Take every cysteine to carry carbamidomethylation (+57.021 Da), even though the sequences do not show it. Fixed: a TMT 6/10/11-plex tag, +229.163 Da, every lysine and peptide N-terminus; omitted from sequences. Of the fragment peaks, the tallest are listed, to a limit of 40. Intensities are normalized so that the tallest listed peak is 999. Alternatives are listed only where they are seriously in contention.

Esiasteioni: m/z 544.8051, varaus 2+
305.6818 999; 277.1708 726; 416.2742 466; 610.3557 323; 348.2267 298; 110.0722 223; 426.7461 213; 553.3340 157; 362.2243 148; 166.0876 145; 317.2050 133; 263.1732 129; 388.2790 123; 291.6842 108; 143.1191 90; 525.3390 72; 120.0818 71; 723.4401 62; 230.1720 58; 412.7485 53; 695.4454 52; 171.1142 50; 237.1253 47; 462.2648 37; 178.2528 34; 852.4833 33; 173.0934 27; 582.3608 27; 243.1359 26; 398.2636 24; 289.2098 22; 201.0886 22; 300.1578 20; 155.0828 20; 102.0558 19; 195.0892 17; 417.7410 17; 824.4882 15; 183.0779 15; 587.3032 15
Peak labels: 166.0876 y1 +F, 237.1253 y2 +A, 317.2050 b1 +S, 416.2742 b2 +V, 553.3340 b3 +H, 610.3557 b4 +G, 305.6818 b4++, 723.4401 b5 +L, 362.2243 b5++, 852.4833 b6 +E, 426.7461 b6++, 462.2648 b7++ +A, 398.2636 b2-H2O, 417.7410 b6-H2O++, 289.2098 a1, 388.2790 a2, 525.3390 a3, 582.3608 a4, 695.4454 a5, 824.4882 a6, 143.1191 internal-GL-CO, 171.1142 internal-GL, 173.0934 internal-EA-CO, 183.0779 internal-EA-H2O, 195.0892 internal-HG, 201.0886 internal-EA, 243.1359 internal-LE, 300.1578 internal-GLE, 102.0558 imm E, 110.0722 imm H, 120.0818 imm F, 230.1720 tag ion
Top candidate: SVHGLEAF
Reliability: 99%
Competing matches: none
Error: +8.4 ppm
Intensity explained: 73%
Organism: Desulfitobacterium hafniense
Peptide ends: one end was not made by the enzyme

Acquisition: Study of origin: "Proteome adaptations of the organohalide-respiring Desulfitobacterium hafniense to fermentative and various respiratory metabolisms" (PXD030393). Source species: Desulfitobacterium hafniense DCB-2. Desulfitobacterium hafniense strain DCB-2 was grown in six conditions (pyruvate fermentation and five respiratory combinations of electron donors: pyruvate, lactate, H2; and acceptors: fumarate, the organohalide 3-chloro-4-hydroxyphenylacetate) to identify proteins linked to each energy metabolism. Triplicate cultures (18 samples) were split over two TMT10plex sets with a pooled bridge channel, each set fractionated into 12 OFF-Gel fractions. Sample details: strain: DCB-2; material: cells; extract: OFF-Gel peptide fraction; fraction: 04. The digestion used trypsin. Instrument: Orbitrap Fusion Lumos; fragmentation: HCD.